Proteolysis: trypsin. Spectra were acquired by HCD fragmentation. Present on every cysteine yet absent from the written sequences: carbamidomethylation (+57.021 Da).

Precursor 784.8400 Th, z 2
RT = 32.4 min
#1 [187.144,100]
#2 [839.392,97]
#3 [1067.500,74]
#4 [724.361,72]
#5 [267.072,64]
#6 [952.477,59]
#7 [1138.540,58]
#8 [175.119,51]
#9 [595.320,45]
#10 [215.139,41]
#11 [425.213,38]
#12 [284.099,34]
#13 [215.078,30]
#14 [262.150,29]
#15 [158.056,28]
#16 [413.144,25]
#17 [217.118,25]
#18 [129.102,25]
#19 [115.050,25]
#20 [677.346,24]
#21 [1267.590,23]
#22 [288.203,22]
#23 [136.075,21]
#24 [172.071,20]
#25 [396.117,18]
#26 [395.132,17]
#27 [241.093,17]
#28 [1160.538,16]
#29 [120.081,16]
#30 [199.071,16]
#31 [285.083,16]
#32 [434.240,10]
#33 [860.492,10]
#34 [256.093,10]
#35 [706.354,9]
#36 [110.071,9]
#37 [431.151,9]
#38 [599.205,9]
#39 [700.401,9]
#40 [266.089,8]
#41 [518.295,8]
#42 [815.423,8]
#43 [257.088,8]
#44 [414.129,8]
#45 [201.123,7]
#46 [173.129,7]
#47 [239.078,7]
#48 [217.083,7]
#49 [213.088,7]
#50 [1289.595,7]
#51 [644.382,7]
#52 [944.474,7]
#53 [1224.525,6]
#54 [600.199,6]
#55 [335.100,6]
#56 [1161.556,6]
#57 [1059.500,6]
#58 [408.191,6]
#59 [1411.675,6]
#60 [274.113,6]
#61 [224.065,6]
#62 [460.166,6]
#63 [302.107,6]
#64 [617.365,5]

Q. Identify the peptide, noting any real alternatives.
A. (+43.01)-NGSEADIDEGLYSR
Confidence in the match: good

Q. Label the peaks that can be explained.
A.
- 839.392: y7
- 1067.500: y9
- 724.361: y6
- 952.477: y8
- 1138.540: y10
- 175.119: y1
- 595.320: y5
- 425.213: y3
- 284.099: b3-H2O
- 215.078: b2
- 262.150: y2
- 158.056: b1
- 413.144: b4-H2O
- 1267.590: y11
- 136.075: imm Y
- 199.071: int. SE-H2O
- 285.083: b3-NH3
- 706.354: y6-H2O
- 431.151: b4
- 599.205: b6-H2O
- 414.129: b4-NH3
- 217.083: int. SE
- 600.199: b6-NH3
- 408.191: y3-NH3
- 274.113: a3
- 302.107: b3

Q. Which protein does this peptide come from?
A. Ubiquitin-like modifier-activating enzyme 1 (UBA1, P22314), residues 44 to 57.